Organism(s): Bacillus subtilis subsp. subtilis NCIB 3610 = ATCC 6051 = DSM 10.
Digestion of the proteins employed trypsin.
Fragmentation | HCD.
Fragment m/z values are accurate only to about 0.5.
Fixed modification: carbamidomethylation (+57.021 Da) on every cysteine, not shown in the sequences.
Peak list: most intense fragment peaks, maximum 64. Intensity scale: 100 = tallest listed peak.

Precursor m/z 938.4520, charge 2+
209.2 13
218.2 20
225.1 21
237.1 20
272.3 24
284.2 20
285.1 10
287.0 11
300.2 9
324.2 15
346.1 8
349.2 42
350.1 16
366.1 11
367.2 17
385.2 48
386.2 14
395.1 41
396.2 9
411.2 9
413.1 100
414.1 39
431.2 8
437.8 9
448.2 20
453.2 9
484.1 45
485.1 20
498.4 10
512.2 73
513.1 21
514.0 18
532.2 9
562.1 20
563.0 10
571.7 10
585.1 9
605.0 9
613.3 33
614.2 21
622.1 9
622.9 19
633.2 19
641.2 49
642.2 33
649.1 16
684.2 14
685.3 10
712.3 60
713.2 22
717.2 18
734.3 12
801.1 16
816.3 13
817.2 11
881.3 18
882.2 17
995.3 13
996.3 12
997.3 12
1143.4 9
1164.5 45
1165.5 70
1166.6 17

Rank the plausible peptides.
STSHVEAPADFTANVMAK 0.99

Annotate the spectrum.
m/z 218.2: y2
m/z 349.2: y3
m/z 395.1: b4-H2O
m/z 396.2: b4-H2O isotope
m/z 413.1: b4
m/z 414.1: b4 isotope
m/z 431.2: y4-NH3
m/z 448.2: y4
m/z 512.2: b5
m/z 513.1: b5 isotope
m/z 562.1: y5
m/z 563.0: y5 isotope
m/z 633.2: y6
m/z 641.2: b6
m/z 712.3: b7
m/z 713.2: b7 isotope
m/z 734.3: y7
m/z 801.1: y15++
m/z 881.3: y8
m/z 995.3: b10
m/z 1164.5: y11

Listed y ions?
y2, y3, y4, y5, y6, y7, y8, y11 and y15.

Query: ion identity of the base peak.
That's b4 at m/z 413.1, in other words the first 4 residues (STSH), charge 1+.